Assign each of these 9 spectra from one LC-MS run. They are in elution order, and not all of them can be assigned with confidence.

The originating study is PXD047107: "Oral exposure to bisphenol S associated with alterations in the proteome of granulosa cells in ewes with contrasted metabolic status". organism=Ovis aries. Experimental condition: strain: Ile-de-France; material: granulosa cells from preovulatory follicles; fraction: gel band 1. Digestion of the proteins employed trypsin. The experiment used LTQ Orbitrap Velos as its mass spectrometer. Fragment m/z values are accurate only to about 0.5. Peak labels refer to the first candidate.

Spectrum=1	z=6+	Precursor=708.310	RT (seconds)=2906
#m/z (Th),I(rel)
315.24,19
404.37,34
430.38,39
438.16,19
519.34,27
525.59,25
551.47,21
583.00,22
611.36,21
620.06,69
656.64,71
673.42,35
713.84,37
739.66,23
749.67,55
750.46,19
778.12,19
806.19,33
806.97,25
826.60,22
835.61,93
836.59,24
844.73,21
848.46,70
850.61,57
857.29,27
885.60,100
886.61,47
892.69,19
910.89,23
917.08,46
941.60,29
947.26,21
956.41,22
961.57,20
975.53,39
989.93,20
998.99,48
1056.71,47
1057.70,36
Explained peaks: y5 611.36, y9^2+ 583.00, y14^2+ 835.61, b7 673.42, b23^3+ 806.19, b26^3+ +C(cam)GD 917.08
Possible sequences:
  TVTNAEGHTETTKEVVKSEDGSDC(cam)GDADFDWDHTFSTR, 0.90
Matched intensity: 17%

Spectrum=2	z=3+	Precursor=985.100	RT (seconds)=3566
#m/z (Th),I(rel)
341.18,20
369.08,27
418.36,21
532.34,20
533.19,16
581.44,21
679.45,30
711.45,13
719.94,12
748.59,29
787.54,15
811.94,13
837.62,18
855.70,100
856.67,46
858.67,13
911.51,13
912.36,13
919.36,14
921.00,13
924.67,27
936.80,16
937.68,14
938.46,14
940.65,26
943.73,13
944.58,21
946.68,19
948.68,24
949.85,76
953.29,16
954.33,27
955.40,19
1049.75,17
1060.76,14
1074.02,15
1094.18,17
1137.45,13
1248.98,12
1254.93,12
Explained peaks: no assignments
Possible sequences: unidentified

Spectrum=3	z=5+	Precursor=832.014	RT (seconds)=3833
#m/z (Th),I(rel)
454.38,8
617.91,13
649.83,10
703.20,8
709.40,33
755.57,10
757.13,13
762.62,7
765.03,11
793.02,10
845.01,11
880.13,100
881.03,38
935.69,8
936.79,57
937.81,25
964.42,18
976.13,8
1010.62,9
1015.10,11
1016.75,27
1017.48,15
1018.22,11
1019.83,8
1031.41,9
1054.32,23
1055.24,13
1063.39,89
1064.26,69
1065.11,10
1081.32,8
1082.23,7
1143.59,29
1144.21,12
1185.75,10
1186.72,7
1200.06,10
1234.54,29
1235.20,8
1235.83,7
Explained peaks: y15^2+ 935.69, y18^2+ +PTG 1063.39, y18^3+ 709.40, y19^3+ +C(cam) 762.62, y20^2+ +L 1200.06, b17^2+ 880.13, b18^2+ +L 936.79, b19^2+ +C(cam) 1016.75, b22^2+ +PTG 1144.21
Possible sequences:
  KPPDADGC(cam)LHADPDLGVLC(cam)PTGC(cam)QLQDTLVKQERPVR, 0.60

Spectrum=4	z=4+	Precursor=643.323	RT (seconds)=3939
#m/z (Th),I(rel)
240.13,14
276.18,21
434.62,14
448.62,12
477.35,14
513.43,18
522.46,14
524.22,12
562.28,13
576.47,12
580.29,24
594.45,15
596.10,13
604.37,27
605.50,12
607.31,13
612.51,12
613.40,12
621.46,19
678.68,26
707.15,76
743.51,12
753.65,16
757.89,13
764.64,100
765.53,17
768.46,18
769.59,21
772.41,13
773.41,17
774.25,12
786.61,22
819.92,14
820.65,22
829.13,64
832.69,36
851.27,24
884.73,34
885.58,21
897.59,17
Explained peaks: y12^2+ 678.68, y13^2+ +G 707.15, y14^2+ +D 764.64, y15^2+ +E 829.13, b7 786.61, b9^2+ +QE 522.46, y2-H2O 276.18, b2-NH3 240.13, b7-H2O 768.46
Possible sequences:
  QKPDGIFQEDGPVIHQEMIGGFK, 0.90
Matched intensity: 40%

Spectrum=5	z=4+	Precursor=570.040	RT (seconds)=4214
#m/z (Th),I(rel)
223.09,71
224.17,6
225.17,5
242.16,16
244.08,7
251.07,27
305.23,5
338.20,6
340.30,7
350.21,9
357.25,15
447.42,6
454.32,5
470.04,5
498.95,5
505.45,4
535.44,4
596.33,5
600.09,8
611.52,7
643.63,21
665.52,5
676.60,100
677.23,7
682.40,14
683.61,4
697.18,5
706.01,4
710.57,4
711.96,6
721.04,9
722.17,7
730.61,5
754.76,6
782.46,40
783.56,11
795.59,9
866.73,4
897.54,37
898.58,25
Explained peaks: y6 682.40, y7 +I 795.59, y8 +A 866.73, y14^2+ 721.04, y18^3+ 643.63, y19^3+ +V 676.60, b2 +SY 251.07, b3 +V 350.21, b5 +MD 596.33, a2 223.09
Possible sequences:
  SYVMDIKDSTEAAAIAEHVVK, 0.99
Matched intensity: 49%
Taxon: Ovis aries

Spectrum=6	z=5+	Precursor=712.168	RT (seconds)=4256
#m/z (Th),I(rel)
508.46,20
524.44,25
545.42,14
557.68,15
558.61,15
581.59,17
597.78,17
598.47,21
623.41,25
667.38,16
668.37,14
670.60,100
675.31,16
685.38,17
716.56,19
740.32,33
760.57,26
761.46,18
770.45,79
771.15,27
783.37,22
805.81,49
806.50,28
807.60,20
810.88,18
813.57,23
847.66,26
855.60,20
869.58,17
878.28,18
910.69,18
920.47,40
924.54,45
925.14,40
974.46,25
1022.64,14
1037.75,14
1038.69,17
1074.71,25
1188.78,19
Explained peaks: y4 508.46, y7 +ASF 813.57, y12^2+ 670.60, y15^2+ +AEA 805.81, y16^2+ +V 855.60, b16^2+ 924.54, b17^2+ +V 974.46, b19^3+ +AE 716.56, b20^3+ +A 740.32, y14^2+ or b7-NH3 770.45
Possible sequences:
  GVTFLLRQEGKDQFVEVAEAPEATQASFPVHR, 0.90
Matched intensity: 40%
Taxon: Ovis aries

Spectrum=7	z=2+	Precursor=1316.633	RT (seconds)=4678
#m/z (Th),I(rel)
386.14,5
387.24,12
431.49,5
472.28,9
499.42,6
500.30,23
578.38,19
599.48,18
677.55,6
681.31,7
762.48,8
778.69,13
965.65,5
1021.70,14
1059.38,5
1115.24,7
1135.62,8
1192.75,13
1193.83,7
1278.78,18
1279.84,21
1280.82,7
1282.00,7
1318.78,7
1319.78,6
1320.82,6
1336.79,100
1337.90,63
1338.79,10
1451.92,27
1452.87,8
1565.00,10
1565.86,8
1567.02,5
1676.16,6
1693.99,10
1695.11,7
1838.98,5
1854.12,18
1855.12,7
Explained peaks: y3 +QKR 431.49, y4 +F 578.38, y5 +V 677.55, y6 +T 778.69, y8 +GW 1021.70, y9 +N 1135.62, y10 +G 1192.75, y11 +S 1279.84, y12 +G 1336.79, y13 +D 1451.92, y14 +I 1565.00, y15 +E 1693.99, y16 +C(cam) 1854.12, y19^2+ +LVY 1115.24, y12-H2O 1318.78, y15-H2O 1676.16, b3-H2O 386.14, b3-NH3 387.24, b4-H2O 499.42, b4-NH3 500.30, b5-NH3 599.48, b6-NH3 762.48, b10-H2O 1278.78, y10 isotope 1193.83, y11 isotope 1280.82, y12 isotope 1337.90, y13 isotope 1452.87, y14 isotope 1565.86, y15 isotope 1695.11
Possible sequences:
  QQFLVYC(cam)EIDGSGNGWTVFQKR, 0.99
Matched intensity: 87%

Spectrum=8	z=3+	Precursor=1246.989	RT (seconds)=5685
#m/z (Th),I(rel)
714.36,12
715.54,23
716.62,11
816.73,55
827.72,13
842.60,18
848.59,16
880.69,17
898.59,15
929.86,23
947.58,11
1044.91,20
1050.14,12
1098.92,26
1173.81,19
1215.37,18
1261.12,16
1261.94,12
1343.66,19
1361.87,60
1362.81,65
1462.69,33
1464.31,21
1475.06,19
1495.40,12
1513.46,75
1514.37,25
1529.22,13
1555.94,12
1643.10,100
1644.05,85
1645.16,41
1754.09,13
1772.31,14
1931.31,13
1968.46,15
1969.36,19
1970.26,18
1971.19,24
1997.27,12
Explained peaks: y7 715.54, y8 +T 816.73, y9 +L 929.86, y10 +D 1044.91, y11 +E 1173.81, y12 +S 1261.12, y13 +T 1361.87, y14 +L 1475.06, y16 +PA 1643.10, b13 1362.81, b16^2+ +LAH 842.60, b28^2+ 1462.69, y17-NH3 1754.09, b9-H2O 898.59, y7 isotope 716.62, y12 isotope 1261.94, y16 isotope 1644.05
Possible sequences:
  APSAEVEMTAYVLLAHLTAQPALTSEDLTPATSIVK, 0.90
Matched intensity: 56%

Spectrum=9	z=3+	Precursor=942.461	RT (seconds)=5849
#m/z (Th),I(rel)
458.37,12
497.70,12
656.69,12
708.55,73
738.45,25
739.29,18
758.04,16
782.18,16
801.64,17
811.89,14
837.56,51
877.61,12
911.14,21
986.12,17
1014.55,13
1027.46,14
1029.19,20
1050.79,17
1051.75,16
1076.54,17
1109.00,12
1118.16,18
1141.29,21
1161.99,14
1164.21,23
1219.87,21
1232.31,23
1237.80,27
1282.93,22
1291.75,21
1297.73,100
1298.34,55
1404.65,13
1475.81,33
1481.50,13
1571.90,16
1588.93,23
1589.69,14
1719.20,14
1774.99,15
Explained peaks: y4 458.37, y6 +YS 708.55, y7 +E 837.56, y9 +LT 1051.75, y11 +EG 1237.80, b10 1076.54, b13 +TIN 1404.65, b14 +A 1475.81, b14^2+ 738.45, b15 +I 1588.93, b17 +EG 1774.99, b21^2+ 1141.29, b24^2+ +SLL 1297.73, b19-H2O^2+ 986.12, b20-H2O^2+ 1050.79, b23-H2O^2+ 1232.31
Possible sequences:
  YGGGFYSTQDTINAIEGLTEYSLLGR, 0.90
Matched intensity: 53%